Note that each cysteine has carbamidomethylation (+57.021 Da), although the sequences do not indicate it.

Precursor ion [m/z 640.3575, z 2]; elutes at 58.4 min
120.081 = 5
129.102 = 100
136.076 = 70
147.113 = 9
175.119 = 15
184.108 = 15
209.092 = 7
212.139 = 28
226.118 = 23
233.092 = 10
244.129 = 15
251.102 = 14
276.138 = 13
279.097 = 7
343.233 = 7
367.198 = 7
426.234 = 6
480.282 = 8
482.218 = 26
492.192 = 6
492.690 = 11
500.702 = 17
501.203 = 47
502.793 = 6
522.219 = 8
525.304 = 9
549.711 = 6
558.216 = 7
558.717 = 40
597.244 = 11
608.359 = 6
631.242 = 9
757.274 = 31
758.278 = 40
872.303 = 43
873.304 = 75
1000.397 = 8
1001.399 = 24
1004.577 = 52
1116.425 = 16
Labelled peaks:
147.113  y1
367.198  y3
480.282  y4
1004.577  y9
502.793  y9++
276.138  b2
129.102  y1-H2O
212.139  b2-CH4SO
608.359  precursor-CH4SO++
136.076  immonium Y
Ranking:
1. M(ox)KPNTLVIGYK (very likely)
Formula: C58H98N14O16S
Share of listed intensity explained: 35%
Backbone bonds with an ion: 4 of 10
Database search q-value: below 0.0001
Protein match: Solute carrier family 12 member 1 (Slc12a1, P55014)
Observed mass: 1278.700 Da
Residues the ladder does not order: M1-K2, P3-V7, G9-Y10

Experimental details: Material from Mus musculus was analysed. The sample: genotype: wild type; material: kidney; extract: integral membrane fraction (carbonate-extracted); time: adult. Enzyme used for proteolysis: trypsin.